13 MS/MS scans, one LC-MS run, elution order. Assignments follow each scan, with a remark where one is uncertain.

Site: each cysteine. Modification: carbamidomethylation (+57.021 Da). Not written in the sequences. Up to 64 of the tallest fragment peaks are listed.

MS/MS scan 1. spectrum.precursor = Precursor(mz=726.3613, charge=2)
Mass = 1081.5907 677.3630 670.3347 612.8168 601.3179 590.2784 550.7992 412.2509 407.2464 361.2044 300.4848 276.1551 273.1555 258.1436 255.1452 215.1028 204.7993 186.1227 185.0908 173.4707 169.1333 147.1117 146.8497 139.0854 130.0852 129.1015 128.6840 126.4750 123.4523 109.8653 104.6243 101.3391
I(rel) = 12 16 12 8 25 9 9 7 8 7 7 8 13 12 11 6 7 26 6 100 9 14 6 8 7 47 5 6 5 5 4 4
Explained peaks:
- 147.1117: y1
- 276.1551: y2
- 601.3179: y5
- 590.2784: y10²⁺
- 186.1227: b2
- 273.1555: b3
- 129.1015: y1-H2O
- 130.0852: y1-NH3
- 258.1436: y2-H2O
- 670.3347: y6-H3PO4
- 1081.5907: y10-H3PO4
- 255.1452: b3-H2O
- 677.3630: p-H3PO4²⁺
- 412.2509: int KSPV
Likeliest peptide: GKSPVSKS[Phospho]PVEEK
ID confidence: highly likely, 95%
Cleavages seen: 5 of 12; Order not shown by the fragments: G1-K2, P4-S8, P9-E11

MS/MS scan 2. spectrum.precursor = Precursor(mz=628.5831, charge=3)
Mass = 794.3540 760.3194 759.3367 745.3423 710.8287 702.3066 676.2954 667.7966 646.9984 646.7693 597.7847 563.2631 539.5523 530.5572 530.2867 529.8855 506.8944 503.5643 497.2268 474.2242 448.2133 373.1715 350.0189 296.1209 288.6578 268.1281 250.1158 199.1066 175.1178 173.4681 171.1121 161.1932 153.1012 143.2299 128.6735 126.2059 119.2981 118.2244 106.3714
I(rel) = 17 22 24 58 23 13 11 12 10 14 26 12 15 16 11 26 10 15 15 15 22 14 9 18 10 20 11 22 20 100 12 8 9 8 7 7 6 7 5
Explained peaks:
- 175.1178: y1
- 448.2133: y4
- 745.3423: y7
- 373.1715: y7²⁺
- 646.7693: y11²⁺
- 199.1066: b2
- 597.7847: y11-H3PO4²⁺
- 710.8287: y13-H3PO4²⁺
- 268.1281: b3-H3PO4
- 171.1121: a2
Likeliest peptide: TPS[Phospho]PESHRS[Phospho]PAEGSER
ID confidence: about even, 55%
Other candidates: TPS[Phospho]PES[Phospho]HRSPAEGSER [less likely, 30%]; anything else [less likely, 15%]

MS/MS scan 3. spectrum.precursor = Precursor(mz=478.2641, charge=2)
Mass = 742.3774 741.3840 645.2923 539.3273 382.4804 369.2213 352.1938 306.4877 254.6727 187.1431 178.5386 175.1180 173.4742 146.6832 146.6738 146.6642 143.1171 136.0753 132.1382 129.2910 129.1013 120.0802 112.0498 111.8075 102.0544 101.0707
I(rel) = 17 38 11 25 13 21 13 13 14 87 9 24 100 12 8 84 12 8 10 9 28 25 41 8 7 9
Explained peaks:
- 175.1180: y1
- 539.3273: y5
- 741.3840: y7
- 187.1431: a2
Likeliest peptide: TLSDVPAPR
ID confidence: more likely than not, 65%
Other candidates: anything else [less likely, 35%]

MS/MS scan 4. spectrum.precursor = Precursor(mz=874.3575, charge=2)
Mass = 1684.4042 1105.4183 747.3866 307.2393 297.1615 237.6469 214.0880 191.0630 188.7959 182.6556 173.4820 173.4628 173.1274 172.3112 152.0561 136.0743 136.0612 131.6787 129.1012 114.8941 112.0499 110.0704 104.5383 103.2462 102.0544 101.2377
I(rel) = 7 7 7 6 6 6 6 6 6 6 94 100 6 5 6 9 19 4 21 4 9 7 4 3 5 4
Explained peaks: no ion series assigned
Likeliest peptide: not identified

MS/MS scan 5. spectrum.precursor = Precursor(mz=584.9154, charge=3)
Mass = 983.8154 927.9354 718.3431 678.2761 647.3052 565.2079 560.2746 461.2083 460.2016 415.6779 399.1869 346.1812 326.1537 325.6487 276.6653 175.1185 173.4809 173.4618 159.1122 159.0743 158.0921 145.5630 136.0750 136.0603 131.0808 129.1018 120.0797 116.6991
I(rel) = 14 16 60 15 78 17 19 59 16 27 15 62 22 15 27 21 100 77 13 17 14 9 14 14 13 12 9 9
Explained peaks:
- 175.1185: y1
- 346.1812: y3
- 461.2083: y4
- 560.2746: y5
- 647.3052: y6
- 718.3431: y7
- 158.0921: y1-NH3
- 565.2079: b5-H3PO4
- 131.0808: int SA-CO
- 159.0743: int SA
Likeliest peptide: S[Phospho]RTAS[Phospho]LTSAASVDGNR
ID confidence: less likely, 30%
Other candidates: SRT[Phospho]AS[Phospho]LTSAASVDGNR [less likely, 15%]; S[Phospho]RT[Phospho]ASLTSAASVDGNR [less likely, 15%]; S[Phospho]RTASLTS[Phospho]AASVDGNR [less likely, 5%]; anything else [less likely, 35%]

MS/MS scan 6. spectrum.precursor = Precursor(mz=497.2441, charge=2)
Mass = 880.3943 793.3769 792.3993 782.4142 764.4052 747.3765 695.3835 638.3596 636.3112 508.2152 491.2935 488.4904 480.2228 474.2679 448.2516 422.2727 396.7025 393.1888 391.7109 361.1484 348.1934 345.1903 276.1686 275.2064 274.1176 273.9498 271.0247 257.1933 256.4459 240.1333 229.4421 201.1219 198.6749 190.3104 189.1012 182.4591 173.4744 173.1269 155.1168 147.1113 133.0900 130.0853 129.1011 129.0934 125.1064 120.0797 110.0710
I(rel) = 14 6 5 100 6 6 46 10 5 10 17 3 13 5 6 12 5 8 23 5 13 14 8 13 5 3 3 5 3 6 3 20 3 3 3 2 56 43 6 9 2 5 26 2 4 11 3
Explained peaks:
- 147.1113: y1
- 275.2064: y2
- 422.2727: y3
- 880.3943: y7
- 201.1219: b2
- 129.1011: y1-H2O
- 130.0853: y1-NH3
- 257.1933: y2-H2O
- 491.2935: y4-H3PO4
- 638.3596: y5-H3PO4
- 695.3835: y6-H3PO4
- 348.1934: y6-H3PO4²⁺
- 782.4142: y7-H3PO4
- 391.7109: y7-H3PO4²⁺
- 240.1333: b3-H2O
- 173.1269: a2
- 448.2516: p-H3PO4²⁺
- 276.1686: int FK
- 120.0797: immonium F
Likeliest peptide: LSGFS[Phospho]FKK
ID confidence: almost certain, 99%
Cleavages seen: 5 of 7; Order not shown by the fragments: G3-S5

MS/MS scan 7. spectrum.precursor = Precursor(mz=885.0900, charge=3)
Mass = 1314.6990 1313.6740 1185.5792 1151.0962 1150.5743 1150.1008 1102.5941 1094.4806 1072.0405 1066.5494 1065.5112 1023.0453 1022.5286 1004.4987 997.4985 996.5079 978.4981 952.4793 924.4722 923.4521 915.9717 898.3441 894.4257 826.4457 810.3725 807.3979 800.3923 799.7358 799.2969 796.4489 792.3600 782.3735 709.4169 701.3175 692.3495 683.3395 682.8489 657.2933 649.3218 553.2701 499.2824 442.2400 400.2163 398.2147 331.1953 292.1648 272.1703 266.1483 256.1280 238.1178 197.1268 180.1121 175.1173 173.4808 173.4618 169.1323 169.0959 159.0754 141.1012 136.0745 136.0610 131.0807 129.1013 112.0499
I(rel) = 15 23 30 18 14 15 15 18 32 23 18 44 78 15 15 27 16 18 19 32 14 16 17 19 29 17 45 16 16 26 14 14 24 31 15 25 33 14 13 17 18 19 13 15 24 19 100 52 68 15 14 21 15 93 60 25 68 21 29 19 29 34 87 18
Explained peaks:
- 331.1953: y3
- 807.3979: y7
- 894.4257: y8
- 1022.5286: y9
- 159.0754: b2
- 256.1280: b3
- 701.3175: b14²⁺
- 129.1013: y1-H2O
- 400.2163: y4-H3PO4
- 499.2824: y5-H3PO4
- 709.4169: y7-H3PO4
- 796.4489: y8-H3PO4
- 1004.4987: y9-H2O
- 782.3735: y14-NH3²⁺
- 1150.5743: y22-H3PO4²⁺
- 238.1178: b3-H2O
- 657.2933: b13-NH3²⁺
- 131.0807: a2
Likeliest peptide: SAPASPVQS[Phospho]PAKEAETKSPLVS[Phospho]PSK
ID confidence: about even, 40%
Other candidates: SAPAS[Phospho]PVQSPAKEAETKSPLVS[Phospho]PSK [less likely, 30%]; SAPASPVQSPAKEAET[Phospho]KSPLVS[Phospho]PSK [less likely, 20%]; anything else [less likely, 10%]

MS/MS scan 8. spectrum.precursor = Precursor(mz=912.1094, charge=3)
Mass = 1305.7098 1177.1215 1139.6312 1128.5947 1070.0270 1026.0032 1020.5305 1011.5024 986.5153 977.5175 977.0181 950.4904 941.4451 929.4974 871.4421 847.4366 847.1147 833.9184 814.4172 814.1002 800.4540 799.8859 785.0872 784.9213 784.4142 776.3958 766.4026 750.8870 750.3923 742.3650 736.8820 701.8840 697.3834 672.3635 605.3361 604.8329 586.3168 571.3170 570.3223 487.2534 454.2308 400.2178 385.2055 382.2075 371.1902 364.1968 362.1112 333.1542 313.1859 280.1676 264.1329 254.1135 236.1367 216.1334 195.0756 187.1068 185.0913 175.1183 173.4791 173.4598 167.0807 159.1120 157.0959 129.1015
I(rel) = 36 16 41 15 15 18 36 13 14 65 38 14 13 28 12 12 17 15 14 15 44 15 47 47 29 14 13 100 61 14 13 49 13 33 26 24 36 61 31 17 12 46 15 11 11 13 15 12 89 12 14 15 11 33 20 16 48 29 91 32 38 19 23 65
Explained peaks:
- 175.1183: y1
- 571.3170: y5
- 672.3635: y6
- 800.4540: y7
- 929.4974: y8
- 1139.6312: y10
- 570.3223: y10²⁺
- 187.1068: b2
- 371.1902: b4
- 586.3168: b6
- 604.8329: y11-H3PO4²⁺
- 1305.7098: y12-H3PO4
- 701.8840: y13-H3PO4²⁺
- 742.3650: y13-NH3²⁺
- 1026.0032: y19-H3PO4²⁺
- 159.1120: a2
- 313.1859: int PSK
- 362.1112: int PS[Phospho]P
- 385.2055: int SPSL
- 400.2178: int SPSK
- 605.3361: y11-H3PO4²⁺ isotope
Likeliest peptide: VSPSKSPSLSPS[Phospho]PPS[Phospho]PLEKTPLGER
ID confidence: highly likely, 85%
Other candidates: VSPSKSPSLS[Phospho]PSPPS[Phospho]PLEKTPLGER [less likely, 10%]
Cleavages seen: 9 of 24; Order not shown by the fragments: V1-S2, P3-S4, K5-S6, P7-S15, P16-L17, P21-E24

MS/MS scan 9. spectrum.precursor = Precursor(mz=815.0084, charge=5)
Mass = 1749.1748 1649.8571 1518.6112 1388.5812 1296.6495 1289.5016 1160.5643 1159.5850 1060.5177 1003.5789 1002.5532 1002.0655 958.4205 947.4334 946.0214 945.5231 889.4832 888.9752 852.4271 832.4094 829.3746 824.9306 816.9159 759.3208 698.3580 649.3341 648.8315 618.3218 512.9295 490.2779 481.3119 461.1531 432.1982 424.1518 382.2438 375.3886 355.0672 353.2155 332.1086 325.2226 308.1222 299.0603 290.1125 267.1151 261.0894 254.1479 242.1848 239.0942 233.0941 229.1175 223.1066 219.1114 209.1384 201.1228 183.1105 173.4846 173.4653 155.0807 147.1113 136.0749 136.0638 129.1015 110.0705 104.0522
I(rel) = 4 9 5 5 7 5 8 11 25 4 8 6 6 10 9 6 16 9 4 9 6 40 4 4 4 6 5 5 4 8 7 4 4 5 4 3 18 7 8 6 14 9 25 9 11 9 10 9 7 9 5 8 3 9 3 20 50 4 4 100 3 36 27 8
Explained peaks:
- 147.1113: y1
- 618.3218: y5
- 832.4094: y7
- 947.4334: y8
- 1060.5177: y9
- 1159.5850: y10
- 1296.6495: y11
- 648.8315: y11²⁺
- 698.3580: y12²⁺
- 824.9306: y15²⁺
- 888.9752: y16²⁺
- 945.5231: y17²⁺
- 1002.0655: y18²⁺
- 308.1222: b3
- 129.1015: y1-H2O
- 290.1125: b3-H2O
- 155.0807: int PG
- 201.1228: int EV-CO
- 229.1175: int EV
- 233.0941: int ME-CO
- 242.1848: int LK
- 254.1479: int PGV
- 261.0894: int ME
- 332.1086: int TDD
- 353.2155: int PGVV
- 382.2438: int KPGV
- 424.1518: int YME
- 104.0522: immonium M
- 110.0705: immonium H
- 136.0749: immonium Y
- 649.3341: y11²⁺ isotope
- 889.4832: y16²⁺ isotope
- 946.0214: y17²⁺ isotope
Likeliest peptide: GSYMEVEDNRSQVETDDLILKPGVVHVIDVDRGEEK
ID confidence: highly likely, 90%
Cleavages seen: 13 of 35; Order not shown by the fragments: G1-Y3, M4-L18, P22-V24, V30-D31, R32-E35

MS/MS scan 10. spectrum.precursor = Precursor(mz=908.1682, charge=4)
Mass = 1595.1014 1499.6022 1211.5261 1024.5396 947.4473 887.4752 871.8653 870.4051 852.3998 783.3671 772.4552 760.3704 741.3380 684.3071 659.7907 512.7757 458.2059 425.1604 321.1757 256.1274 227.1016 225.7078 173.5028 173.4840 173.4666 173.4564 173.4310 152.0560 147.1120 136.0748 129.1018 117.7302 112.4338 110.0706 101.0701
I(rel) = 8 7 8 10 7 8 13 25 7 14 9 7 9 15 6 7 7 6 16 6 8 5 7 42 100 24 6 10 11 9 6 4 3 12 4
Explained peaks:
- 147.1120: y1
- 321.1757: y3
- 684.3071: b5
- 783.3671: b6
- 870.4051: b7
- 1211.5261: b10
- 129.1018: y1-H2O
- 852.3998: b7-H2O
- 101.0701: immonium Q
Likeliest peptide: DRWPEVSPEDTQSLSLSEES[Phospho]PSKETSLDVSSK
ID confidence: less likely, 20%
Other candidates: DRWPEVSPEDTQSLSLSEESPSKETS[Phospho]LDVSSK [less likely, 15%]; DRWPEVSPEDTQSLSLSEESPSKET[Phospho]SLDVSSK [less likely, 5%]; anything else [about even, 60%]

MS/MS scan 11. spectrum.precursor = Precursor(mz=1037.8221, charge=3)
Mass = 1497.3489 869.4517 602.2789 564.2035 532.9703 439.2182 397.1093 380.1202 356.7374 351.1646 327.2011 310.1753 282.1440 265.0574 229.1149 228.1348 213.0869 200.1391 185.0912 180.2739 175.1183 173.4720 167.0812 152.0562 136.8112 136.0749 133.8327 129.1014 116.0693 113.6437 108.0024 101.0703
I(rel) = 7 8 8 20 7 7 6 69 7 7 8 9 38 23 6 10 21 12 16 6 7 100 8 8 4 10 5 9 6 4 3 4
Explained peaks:
- 116.0693: y1
- 380.1202: y3
- 564.2035: y5
- 228.1348: b2
- 327.2011: b3
- 185.0912: y2-H3PO4
- 265.0574: y2-H2O
- 282.1440: y3-H3PO4
- 310.1753: b3-NH3
- 439.2182: b4-NH3
- 602.2789: b5-NH3
- 101.0703: a1
- 200.1391: a2
- 229.1149: int VE
- 136.0749: immonium Y
Likeliest peptide: QVVEYYASQGISPGAPRPCTLATTPSPS[Phospho]P
ID confidence: about even, 60%
Other candidates: anything else [about even, 40%]

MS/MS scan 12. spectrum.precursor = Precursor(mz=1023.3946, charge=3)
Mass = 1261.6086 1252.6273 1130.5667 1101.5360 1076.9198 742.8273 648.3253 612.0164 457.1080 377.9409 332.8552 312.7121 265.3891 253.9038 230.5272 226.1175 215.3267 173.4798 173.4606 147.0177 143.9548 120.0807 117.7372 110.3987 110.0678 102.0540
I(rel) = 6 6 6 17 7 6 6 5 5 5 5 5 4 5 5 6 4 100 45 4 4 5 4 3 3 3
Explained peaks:
- 648.3253: y6
- 1101.5360: y10
- 1261.6086: y11
- 102.0540: immonium E
- 120.0807: immonium F
Likeliest peptide: AMDNHS[Phospho]DS[Phospho]EEELAAFCPQLDDSTVAR
ID confidence: about even, 40%
Other candidates: anything else [about even, 60%]

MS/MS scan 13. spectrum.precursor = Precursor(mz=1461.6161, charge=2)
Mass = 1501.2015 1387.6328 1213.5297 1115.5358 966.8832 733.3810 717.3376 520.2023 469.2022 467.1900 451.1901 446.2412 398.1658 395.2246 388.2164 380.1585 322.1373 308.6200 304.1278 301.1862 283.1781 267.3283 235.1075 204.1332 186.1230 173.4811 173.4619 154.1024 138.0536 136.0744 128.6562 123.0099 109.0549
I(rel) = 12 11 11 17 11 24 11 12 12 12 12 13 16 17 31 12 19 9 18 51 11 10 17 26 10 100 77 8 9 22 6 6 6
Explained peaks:
- 204.1332: y2
- 301.1862: y3
- 388.2164: y4
- 733.3810: y7
- 235.1075: b2
- 322.1373: b3
- 186.1230: y2-H2O
- 1115.5358: y11-H3PO4
- 304.1278: b3-H2O
- 467.1900: b4-H2O
- 380.1585: int SYF-H2O
- 395.2246: int SPPL
- 398.1658: int SYF
- 469.2022: int SYFA
- 136.0744: immonium Y
Likeliest peptide: AYSYFASSSPPLS[Phospho]PSSPSES[Phospho]PTFSPGK
ID confidence: less likely, 25%
Other candidates: AYSYFASSSPPLSPSS[Phospho]PSES[Phospho]PTFSPGK [less likely, 20%]; AYSYFASSS[Phospho]PPLSPSSPSES[Phospho]PTFSPGK [less likely, 15%]; AYSYFASSSPPLSPS[Phospho]SPSES[Phospho]PTFSPGK [less likely, 5%]; anything else [less likely, 35%]

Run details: The sample was taken from Homo sapiens. Recorded for this sample: material: brain, frontal cortex; hemisphere: left; extract: TiO2 phosphopeptide enrichment. Digest: trypsin. Note that the data were acquired on Orbitrap Fusion with HCD fragmentation.